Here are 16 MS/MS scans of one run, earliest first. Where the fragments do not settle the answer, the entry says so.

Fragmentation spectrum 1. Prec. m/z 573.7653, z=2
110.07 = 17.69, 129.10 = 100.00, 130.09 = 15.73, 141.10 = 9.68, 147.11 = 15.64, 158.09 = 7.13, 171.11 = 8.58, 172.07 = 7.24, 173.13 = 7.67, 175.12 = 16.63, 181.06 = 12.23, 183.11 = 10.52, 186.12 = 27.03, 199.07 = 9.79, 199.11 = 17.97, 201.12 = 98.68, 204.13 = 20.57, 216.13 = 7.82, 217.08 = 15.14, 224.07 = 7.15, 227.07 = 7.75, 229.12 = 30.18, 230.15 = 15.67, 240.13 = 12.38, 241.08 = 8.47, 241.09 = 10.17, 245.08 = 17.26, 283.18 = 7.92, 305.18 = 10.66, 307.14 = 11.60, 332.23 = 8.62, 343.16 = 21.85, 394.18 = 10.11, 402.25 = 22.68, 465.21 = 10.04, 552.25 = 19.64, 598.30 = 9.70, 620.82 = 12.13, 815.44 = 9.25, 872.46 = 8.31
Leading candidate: DLNVH(+15.99)SASC(+57.02)K
Chance of being right: 0.75
Other contenders: anything else, probability 0.25
Fragment matches:
  147.11 y1
  307.14 y2
  394.18 y3
  465.21 y4
  552.25 y5
  229.12 b2
  343.16 b3
  129.10 y1-H2O
  130.09 y1-NH3
  201.12 a2
  110.07 immonium H

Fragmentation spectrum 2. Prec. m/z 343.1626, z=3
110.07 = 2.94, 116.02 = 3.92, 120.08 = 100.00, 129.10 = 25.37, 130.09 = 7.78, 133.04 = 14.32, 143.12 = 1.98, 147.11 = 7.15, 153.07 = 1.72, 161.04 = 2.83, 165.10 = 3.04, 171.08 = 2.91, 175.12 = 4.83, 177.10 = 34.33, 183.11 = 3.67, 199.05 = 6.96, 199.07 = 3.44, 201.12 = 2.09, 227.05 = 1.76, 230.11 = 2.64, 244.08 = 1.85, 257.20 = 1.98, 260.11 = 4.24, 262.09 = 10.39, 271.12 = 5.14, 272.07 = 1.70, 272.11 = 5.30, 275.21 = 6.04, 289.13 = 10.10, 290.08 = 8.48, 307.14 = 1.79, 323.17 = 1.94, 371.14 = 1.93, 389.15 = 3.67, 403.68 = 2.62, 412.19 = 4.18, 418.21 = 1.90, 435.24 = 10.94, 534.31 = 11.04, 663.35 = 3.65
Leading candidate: GFC(+57.02)EVC(+57.02)KK
Chance of being right: 0.99
Modifications: carbamidomethylation on C3 and carbamidomethylation on C6
Calculated monoisotopic mass: 1026.4627 Da
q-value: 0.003
Fragment matches:
  147.11 y1
  275.21 y2
  435.24 y3
  534.31 y4
  663.35 y5
  412.19 y6++
  129.10 y1-H2O
  130.09 y1-NH3
  257.20 y2-H2O
  418.21 y3-NH3
  323.17 y5-H2O++
  403.68 y6-NH3++
  177.10 a2
  260.11 int VC(+57.02)
  262.09 int C(+57.02)E-CO
  272.07 int C(+57.02)E-H2O
  289.13 int C(+57.02)K
  290.08 int C(+57.02)E
  371.14 int C(+57.02)EV-H2O
  389.15 int C(+57.02)EV
  120.08 immonium F
  133.04 immonium C(cam)

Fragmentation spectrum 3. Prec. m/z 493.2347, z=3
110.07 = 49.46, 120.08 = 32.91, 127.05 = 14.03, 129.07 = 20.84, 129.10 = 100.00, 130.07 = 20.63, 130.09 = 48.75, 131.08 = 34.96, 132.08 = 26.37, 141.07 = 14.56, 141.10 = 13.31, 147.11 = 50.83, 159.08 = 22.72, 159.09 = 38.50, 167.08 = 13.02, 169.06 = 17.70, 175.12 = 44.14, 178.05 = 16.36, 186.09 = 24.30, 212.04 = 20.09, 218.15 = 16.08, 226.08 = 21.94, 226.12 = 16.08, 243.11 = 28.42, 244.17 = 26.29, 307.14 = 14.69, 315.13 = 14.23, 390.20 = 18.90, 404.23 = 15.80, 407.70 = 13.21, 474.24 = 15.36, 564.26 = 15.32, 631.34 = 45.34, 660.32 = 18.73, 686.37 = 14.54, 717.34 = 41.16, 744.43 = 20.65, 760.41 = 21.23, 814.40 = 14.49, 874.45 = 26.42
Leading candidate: ASGQEMNGK(+57.02)NWAK
Chance of being right: 0.70
Other contenders: anything else, probability 0.30
Fragment matches:
  147.11 y1
  218.15 y2
  404.23 y3
  760.41 y6
  874.45 y7
  159.08 b2
  129.10 y1-H2O
  130.09 y1-NH3
  686.37 y5-NH3
  141.07 b2-H2O
  131.08 a2
  315.13 int GQE
  159.09 immonium W

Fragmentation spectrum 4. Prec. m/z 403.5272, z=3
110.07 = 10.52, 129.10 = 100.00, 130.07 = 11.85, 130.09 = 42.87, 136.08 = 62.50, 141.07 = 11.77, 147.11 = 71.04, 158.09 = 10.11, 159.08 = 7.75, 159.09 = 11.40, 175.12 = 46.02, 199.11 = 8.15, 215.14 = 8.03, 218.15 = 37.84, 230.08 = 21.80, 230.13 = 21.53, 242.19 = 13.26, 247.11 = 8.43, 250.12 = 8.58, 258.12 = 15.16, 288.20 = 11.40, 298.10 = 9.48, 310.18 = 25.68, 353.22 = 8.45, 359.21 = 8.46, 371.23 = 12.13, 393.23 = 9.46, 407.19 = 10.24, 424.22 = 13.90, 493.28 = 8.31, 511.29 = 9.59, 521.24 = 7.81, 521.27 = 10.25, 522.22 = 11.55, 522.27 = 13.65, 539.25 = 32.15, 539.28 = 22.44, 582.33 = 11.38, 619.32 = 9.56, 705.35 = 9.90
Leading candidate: KLEE(-18.01)GMDNYK
Chance of being right: 0.75
Other contenders: KLE(-18.01)EGMDNYK, probability 0.10
Same sequence; the site is what is uncertain.
Fragment matches (top candidate):
  147.11 y1
  310.18 y2
  424.22 y3
  539.25 y4
  242.19 b2
  371.23 b3
  539.28 b5
  129.10 y1-H2O
  130.09 y1-NH3
  407.19 y3-NH3
  521.24 y4-H2O
  522.22 y4-NH3
  353.22 b3-H2O
  521.27 b5-H2O
  511.29 a5
  230.08 int DN
  298.10 int EE(-18.01)G
  136.08 immonium Y

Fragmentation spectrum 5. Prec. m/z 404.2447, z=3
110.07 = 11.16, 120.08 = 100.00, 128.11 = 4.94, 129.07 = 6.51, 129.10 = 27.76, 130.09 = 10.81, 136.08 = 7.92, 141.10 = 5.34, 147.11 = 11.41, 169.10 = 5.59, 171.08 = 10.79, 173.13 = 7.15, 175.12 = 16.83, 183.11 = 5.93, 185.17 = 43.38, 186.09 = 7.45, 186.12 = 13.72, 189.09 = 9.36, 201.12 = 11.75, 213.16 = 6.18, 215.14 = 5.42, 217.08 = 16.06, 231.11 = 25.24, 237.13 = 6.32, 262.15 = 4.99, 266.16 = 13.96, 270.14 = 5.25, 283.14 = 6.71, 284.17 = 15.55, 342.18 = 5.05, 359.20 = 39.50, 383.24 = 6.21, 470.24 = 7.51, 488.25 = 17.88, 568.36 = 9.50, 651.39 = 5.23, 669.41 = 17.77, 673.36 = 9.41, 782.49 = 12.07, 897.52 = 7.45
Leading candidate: none found

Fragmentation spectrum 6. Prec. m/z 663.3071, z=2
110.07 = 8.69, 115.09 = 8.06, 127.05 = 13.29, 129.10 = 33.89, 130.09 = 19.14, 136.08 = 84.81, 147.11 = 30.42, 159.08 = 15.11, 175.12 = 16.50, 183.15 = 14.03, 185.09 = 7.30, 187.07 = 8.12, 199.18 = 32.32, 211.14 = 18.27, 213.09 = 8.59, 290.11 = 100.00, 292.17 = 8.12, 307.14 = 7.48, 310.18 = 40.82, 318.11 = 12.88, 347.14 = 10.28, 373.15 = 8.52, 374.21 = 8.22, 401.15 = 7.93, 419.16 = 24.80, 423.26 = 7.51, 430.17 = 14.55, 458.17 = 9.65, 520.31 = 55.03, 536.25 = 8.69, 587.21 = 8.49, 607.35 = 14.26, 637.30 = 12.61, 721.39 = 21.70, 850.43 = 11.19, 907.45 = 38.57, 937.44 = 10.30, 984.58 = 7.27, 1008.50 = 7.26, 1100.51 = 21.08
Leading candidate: N(-17.03)GYTGENSPLYK
Chance of being right: 0.70
Other contenders: anything else, probability 0.30
Fragment matches:
  147.11 y1
  310.18 y2
  423.26 y3
  520.31 y4
  607.35 y5
  721.39 y6
  850.43 y7
  907.45 y8
  1008.50 y9
  318.11 b3
  419.16 b4
  129.10 y1-H2O
  130.09 y1-NH3
  292.17 y2-H2O
  401.15 b4-H2O
  458.17 b5-H2O
  587.21 b6-H2O
  127.05 a2
  290.11 a3
  159.08 int TG
  183.15 int PL-CO
  185.09 int SP
  187.07 int GE
  211.14 int PL
  374.21 int PLY
  136.08 immonium Y

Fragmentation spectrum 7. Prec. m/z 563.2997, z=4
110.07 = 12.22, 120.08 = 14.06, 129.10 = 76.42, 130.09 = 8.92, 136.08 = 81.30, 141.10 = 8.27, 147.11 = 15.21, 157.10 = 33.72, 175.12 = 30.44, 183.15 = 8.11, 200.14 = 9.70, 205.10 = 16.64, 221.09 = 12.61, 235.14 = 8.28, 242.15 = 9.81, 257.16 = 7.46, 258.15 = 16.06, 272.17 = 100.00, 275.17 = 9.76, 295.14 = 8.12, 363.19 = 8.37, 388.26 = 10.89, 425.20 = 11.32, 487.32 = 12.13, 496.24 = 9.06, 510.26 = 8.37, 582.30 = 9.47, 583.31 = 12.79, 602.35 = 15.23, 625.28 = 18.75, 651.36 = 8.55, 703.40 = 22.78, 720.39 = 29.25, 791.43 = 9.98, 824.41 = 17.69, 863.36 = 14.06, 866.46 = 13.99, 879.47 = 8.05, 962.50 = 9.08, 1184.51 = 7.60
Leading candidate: LGQSDPAPLQHQVDIYQK(+57.02)R
Chance of being right: 0.40
Other contenders: anything else, probability 0.60
Fragment matches:
  175.12 y1
  651.36 y4
  791.43 y12++
  879.47 b9
  866.46 y14-H2O++
  110.07 immonium H
  136.08 immonium Y

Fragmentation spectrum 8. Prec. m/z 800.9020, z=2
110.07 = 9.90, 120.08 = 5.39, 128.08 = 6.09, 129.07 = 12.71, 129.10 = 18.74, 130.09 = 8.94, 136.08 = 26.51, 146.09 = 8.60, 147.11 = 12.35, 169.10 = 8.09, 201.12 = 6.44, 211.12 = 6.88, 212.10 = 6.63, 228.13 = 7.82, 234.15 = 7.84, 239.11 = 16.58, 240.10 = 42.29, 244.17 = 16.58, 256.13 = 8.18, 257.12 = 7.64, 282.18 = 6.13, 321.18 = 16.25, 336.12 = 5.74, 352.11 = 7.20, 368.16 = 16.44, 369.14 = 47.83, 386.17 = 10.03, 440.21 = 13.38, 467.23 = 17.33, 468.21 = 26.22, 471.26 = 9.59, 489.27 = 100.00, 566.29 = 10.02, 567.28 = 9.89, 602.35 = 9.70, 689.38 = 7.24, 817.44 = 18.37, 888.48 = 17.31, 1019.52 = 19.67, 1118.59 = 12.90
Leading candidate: unassigned

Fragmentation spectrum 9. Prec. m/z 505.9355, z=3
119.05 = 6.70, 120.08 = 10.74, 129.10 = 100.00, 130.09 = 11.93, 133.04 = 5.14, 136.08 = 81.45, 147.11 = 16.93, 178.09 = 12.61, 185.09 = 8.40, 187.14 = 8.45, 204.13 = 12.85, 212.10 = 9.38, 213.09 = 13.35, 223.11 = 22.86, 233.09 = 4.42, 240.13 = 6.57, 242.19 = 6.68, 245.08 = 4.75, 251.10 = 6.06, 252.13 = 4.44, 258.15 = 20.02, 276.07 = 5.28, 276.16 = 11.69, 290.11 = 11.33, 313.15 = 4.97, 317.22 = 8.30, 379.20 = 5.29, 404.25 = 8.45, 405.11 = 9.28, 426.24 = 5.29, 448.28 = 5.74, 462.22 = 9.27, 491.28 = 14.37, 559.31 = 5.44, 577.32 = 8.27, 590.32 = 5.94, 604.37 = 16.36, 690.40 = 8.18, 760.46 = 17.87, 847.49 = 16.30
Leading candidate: QKT(-18.01)EDELLETSLK
Chance of being right: 0.15
Other contenders: QKTED(-18.01)ELLETSLK, probability 0.10; QKTE(-18.01)DELLETSLK, probability 0.05; QKTEDE(-18.01)LLETSLK, probability 0.05; anything else, probability 0.65
Same sequence; the site is what is uncertain.
Fragment matches (top candidate):
  147.11 y1
  448.28 y4
  577.32 y5
  690.40 y6
  129.10 y1-H2O
  130.09 y1-NH3
  242.19 y2-H2O
  559.31 y5-H2O
  240.13 b2-NH3

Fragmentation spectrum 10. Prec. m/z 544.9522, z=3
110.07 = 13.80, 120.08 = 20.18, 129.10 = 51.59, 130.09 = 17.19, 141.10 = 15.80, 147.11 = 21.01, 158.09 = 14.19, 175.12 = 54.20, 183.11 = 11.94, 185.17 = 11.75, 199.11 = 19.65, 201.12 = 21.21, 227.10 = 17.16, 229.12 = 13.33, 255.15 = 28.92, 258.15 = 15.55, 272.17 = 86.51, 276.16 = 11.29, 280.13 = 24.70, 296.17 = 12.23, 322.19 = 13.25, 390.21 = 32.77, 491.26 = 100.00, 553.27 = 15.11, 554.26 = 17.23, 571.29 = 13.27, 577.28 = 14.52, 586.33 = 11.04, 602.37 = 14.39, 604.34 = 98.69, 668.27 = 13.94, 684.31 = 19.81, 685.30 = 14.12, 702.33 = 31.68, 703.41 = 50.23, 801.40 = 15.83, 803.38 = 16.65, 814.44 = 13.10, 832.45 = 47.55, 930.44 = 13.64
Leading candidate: (+57.02)-QKAGEMVEVLTSQR
Chance of being right: 0.35
Other contenders: QK(+57.02)AGEMVEVLTSQR, probability 0.35; anything else, probability 0.30
Same sequence; the site is what is uncertain.
Fragment matches (top candidate):
  175.12 y1
  390.21 y3
  491.26 y4
  604.34 y5
  703.41 y6
  832.45 y7
  571.29 b5
  702.33 b6
  801.40 b7
  930.44 b8
  586.33 y5-H2O
  814.44 y7-H2O
  296.17 b2-H2O
  553.27 b5-H2O
  554.26 b5-NH3
  684.31 b6-H2O
  685.30 b6-NH3
  158.09 a1
  201.12 int VE-CO
  229.12 int VE

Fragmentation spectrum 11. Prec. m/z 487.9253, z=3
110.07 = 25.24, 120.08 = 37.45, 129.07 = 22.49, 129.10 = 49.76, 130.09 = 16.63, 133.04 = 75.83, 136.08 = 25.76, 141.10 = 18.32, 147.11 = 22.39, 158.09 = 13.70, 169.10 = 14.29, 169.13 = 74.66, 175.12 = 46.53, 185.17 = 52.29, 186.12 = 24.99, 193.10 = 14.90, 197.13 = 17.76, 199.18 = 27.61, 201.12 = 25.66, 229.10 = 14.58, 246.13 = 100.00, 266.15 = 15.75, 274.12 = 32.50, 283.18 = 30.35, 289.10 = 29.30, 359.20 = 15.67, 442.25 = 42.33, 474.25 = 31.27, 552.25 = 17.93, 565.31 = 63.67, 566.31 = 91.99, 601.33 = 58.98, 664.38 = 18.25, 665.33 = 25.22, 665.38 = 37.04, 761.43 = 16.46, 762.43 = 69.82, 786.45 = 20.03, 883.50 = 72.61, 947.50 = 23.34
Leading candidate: GAC(+57.02)LLPK(+57.02)IETM(+15.99)R
Chance of being right: 0.40
Other contenders: anything else, probability 0.60
Fragment matches:
  175.12 y1
  552.25 y4
  665.33 y5
  947.50 y7
  474.25 y7++
  129.07 b2
  289.10 b3
  158.09 y1-NH3
  359.20 y3-CH4SO
  601.33 y5-CH4SO
  786.45 y6-CH4SO
  883.50 y7-CH4SO
  442.25 y7-CH4SO++
  133.04 immonium C(cam)

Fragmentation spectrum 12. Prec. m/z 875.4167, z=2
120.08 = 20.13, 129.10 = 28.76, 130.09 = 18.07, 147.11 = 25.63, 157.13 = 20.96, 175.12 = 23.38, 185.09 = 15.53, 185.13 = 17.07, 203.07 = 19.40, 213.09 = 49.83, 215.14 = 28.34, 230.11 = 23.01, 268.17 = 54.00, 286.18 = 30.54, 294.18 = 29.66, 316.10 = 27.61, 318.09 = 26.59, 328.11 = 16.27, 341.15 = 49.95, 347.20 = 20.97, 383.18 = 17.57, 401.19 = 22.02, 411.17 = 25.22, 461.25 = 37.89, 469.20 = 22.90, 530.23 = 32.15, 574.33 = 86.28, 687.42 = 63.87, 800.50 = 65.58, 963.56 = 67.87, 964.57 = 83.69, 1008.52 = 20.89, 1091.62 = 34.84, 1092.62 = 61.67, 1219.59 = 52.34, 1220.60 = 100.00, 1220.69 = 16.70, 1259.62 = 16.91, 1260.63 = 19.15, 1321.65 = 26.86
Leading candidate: SDDPDQ(+0.98)QYLILNTAR
Chance of being right: 0.55
Other contenders: SDDPDQQ(+0.98)YLILNTAR, probability 0.30; SDDPDQQYLILNTAR as its M+1 isotope, probability 0.10
Fragment matches (top candidate):
  175.12 y1
  347.20 y3
  461.25 y4
  574.33 y5
  687.42 y6
  800.50 y7
  963.56 y8
  1091.62 y9
  203.07 b2
  318.09 b3
  328.11 int DDP

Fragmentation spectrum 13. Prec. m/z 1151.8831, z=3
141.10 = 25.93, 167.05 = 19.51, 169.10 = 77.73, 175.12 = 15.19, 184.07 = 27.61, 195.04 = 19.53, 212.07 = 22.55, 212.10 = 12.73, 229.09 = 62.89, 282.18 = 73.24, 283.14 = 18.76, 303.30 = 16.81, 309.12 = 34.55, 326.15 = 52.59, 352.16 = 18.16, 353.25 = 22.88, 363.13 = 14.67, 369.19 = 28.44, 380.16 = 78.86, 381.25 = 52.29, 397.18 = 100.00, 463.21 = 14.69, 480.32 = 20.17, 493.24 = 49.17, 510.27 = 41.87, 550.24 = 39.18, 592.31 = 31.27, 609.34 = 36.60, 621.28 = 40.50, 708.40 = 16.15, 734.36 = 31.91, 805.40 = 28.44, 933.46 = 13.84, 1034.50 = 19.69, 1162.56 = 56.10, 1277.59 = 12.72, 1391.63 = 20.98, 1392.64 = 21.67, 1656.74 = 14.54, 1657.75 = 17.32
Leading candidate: NNPAIVVIGNN(+0.98)GQINYDHQNDGATQALASC(+57.02)QR
Chance of being right: 0.55
Other contenders: NNPAIVVIGNNGQIN(+0.98)YDHQNDGATQALASC(+57.02)QR, probability 0.15; NNPAIVVIGN(+0.98)NGQINYDHQNDGATQALASC(+57.02)QR, probability 0.10; NNPAIVVIGNNGQINYDHQNDGATQALASC(+57.02)QR as its M+1 isotope, probability 0.05; anything else, probability 0.15
Fragment matches (top candidate):
  175.12 y1
  463.21 y3
  550.24 y4
  621.28 y5
  734.36 y6
  805.40 y7
  933.46 y8
  1034.50 y9
  1162.56 y11
  1277.59 y12
  1391.63 y13
  1656.74 y15
  229.09 b2
  326.15 b3
  397.18 b4
  510.27 b5
  609.34 b6
  708.40 b7
  212.07 b2-NH3
  309.12 b3-NH3
  380.16 b4-NH3
  493.24 b5-NH3
  592.31 b6-NH3
  369.19 a4
  141.10 int PA-CO
  169.10 int PA
  212.10 int NP
  282.18 int PAI
  283.14 int NPA
  381.25 int PAIV
  480.32 int PAIVV
  1392.64 y13 isotope
  1657.75 y15 isotope

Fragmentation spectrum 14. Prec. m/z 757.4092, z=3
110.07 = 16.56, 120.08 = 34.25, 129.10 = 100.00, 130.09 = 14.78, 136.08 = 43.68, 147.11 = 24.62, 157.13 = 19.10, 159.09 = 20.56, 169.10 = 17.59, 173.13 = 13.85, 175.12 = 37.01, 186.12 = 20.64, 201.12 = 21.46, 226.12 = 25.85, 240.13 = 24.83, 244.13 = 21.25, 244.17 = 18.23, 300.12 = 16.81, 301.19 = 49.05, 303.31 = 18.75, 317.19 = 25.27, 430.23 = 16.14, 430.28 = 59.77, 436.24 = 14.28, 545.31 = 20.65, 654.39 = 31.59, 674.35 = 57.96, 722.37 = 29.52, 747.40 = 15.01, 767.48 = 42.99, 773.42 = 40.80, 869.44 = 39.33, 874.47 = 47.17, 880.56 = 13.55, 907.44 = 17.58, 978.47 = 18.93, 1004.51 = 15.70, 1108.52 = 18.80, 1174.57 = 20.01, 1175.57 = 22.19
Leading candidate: AIAK(+57.02)GVGIISEGNETVEDIAAR
Chance of being right: 0.45
Other contenders: (+57.02)-AIAKGVGIISEGNETVEDIAAR, probability 0.25; anything else, probability 0.30
Same sequence; the site is what is uncertain.
Fragment matches (top candidate):
  175.12 y1
  317.19 y3
  430.28 y4
  545.31 y5
  674.35 y6
  773.42 y7
  874.47 y8
  1174.57 y11
  654.39 b7
  767.48 b8
  880.56 b9
  1004.51 b20-NH3++
  157.13 a2
  1175.57 y11 isotope

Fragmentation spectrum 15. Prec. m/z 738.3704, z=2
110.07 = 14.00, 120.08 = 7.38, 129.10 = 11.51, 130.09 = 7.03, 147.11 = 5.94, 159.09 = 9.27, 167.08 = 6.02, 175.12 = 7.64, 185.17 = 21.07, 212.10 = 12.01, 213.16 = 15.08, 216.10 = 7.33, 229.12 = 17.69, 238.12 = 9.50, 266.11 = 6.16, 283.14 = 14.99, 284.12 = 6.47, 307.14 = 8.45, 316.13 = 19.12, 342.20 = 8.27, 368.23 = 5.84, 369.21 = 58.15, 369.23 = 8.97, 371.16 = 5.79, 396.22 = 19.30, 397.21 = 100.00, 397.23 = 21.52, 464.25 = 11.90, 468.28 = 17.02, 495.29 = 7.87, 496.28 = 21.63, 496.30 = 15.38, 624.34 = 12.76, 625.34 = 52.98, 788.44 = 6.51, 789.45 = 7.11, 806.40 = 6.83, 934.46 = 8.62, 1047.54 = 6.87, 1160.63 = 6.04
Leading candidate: MPAC(+57.02)NIMLLGAQR as its M+1 isotope
Chance of being right: 0.25
Other contenders: anything else, probability 0.75
Fragment matches:
  175.12 y1
  788.44 y7
  789.45 y7 isotope

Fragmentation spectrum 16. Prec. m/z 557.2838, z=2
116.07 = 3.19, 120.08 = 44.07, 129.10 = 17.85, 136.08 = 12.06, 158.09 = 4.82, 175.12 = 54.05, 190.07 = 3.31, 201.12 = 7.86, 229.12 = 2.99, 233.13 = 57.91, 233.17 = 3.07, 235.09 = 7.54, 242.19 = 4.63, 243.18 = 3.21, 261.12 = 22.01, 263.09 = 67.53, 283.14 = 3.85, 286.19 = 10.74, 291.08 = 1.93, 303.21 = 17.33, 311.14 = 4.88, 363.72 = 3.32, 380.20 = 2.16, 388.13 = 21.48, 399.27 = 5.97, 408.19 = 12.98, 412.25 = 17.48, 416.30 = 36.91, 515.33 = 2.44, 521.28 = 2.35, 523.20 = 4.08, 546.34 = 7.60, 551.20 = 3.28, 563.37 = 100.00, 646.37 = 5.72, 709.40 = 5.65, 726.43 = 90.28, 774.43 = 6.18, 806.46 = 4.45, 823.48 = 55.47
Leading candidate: C(+39.99)FPYFLKR
Chance of being right: 0.75
Other contenders: anything else, probability 0.25
Fragment matches:
  175.12 y1
  303.21 y2
  416.30 y3
  563.37 y4
  726.43 y5
  363.72 y5++
  823.48 y6
  412.25 y6++
  291.08 b2
  388.13 b3
  551.20 b4
  158.09 y1-NH3
  286.19 y2-NH3
  399.27 y3-NH3
  546.34 y4-NH3
  709.40 y5-NH3
  806.46 y6-NH3
  263.09 a2
  523.20 a4
  233.13 int PY-CO
  242.19 int LK
  261.12 int PY
  283.14 int YF-CO
  311.14 int YF
  408.19 int FPY
  521.28 int PYFL
  120.08 immonium F
  136.08 immonium Y

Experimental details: Organism: Mus musculus. AT2 cells isolated, proteins extracted by MPLEx, reduced, alkylated, trypsin digested, C18 desalted; nanoLC (70 cm C18) on Q Exactive HF-X, data-dependent HCD, label-free. Sample conditions: strain: C57BL/6J; material: isolated lung alveolar type 2 cells; genotype: Sftpc I73T knock-in (I73T/CreERT). enzyme=trypsin. Fragmentation type: HCD.